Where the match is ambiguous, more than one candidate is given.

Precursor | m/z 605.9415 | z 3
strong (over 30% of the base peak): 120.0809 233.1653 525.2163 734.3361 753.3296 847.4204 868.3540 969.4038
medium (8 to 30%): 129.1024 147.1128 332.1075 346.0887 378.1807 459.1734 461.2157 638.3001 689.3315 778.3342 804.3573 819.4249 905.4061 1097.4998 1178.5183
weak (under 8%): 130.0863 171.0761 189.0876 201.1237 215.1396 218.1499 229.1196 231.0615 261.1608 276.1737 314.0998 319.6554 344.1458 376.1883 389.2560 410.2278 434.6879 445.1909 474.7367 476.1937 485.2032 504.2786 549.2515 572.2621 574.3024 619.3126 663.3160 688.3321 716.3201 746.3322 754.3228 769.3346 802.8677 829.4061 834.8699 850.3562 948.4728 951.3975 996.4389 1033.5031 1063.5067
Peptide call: KFLDDDITDDIM(+15.99)C(+57.02)AK (99%)
PTMs: oxidation on M12 and carbamidomethylation on C13
Protein's organism: Homo sapiens
Residues the ladder does not order: K1-F2
Peaks accounted for:
- y1, 147.1128
- y2, 218.1499
- y3, 378.1807
- y4, 525.2163
- y5, 638.3001
- y5^2+, 319.6554
- y6, 753.3296
- y7, 868.3540
- y7^2+, 434.6879
- y8, 969.4038
- y8^2+, 485.2032
- b2, 276.1737
- b3, 389.2560
- b4, 504.2786
- b5, 619.3126
- b6, 734.3361
- b7, 847.4204
- b8, 948.4728
- b8^2+, 474.7367
- b9, 1063.5067
- b10, 1178.5183
- y1-H2O, 129.1024
- y1-NH3, 130.0863
- y2-NH3, 201.1237
- y4-CH4SO, 461.2157
- y5-CH4SO, 574.3024
- y6-CH4SO, 689.3315
- y7-CH4SO, 804.3573
- y7-H2O, 850.3562
- y8-CH4SO, 905.4061
- y8-H2O, 951.3975
- y8-H2O^2+, 476.1937
- b6-H2O, 716.3201
- b7-H2O, 829.4061
- a7, 819.4249
- internal IT, 215.1396
- internal LD, 229.1196
- internal DD, 231.0615
- internal FL-CO, 233.1653
- internal FL, 261.1608
- internal TDD-H2O, 314.0998
- internal TDD, 332.1075
- internal LDD, 344.1458
- internal DDD, 346.0887
- internal FLD, 376.1883
- internal DDIT, 445.1909
- internal LDDD, 459.1734
- imm. F, 120.0809

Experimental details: The sample is from Homo sapiens. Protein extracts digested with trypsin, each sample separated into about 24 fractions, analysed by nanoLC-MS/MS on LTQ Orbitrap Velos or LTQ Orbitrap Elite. Fragment ions were generated by HCD.